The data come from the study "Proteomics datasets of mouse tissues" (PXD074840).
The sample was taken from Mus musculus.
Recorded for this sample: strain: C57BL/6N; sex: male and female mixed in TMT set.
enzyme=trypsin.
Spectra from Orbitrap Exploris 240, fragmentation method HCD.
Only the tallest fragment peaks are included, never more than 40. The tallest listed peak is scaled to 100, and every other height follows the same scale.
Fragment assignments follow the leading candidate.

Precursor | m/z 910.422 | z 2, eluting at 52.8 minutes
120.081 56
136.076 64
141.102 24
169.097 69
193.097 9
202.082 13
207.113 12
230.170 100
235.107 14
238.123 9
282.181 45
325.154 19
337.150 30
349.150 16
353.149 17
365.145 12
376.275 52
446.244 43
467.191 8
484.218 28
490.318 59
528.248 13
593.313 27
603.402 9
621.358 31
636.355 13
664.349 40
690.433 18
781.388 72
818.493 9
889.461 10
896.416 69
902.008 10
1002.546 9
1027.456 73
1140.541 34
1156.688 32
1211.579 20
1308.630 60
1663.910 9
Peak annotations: 120.081 F immonium, 136.076 Y immonium, 141.102 int PA-CO, 169.097 int PA, 202.082 int SGG, 207.113 a2, 230.170 whole tag, 235.107 b2, 282.181 int PAL, 349.150 b4, 365.145 int SGGY, 376.275 y1, 490.318 y2, 528.248 int PALMD, 621.358 y3, 781.388 y4, 896.416 y5, 1027.456 y6, 1140.541 y7, 1211.579 y8, 1308.630 y9
Matches:
* FSGGYPALMDC[Carbamidomethyl]MNK[TMT6plex] (very high)
Explained intensity: 72% | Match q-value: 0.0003 | From protein: Protein NipSnap homolog 1 (Nipsnap1, O55125) | Position in protein: 128-141 | Taxon: Mus musculus | Measured neutral mass: 1818.829 Da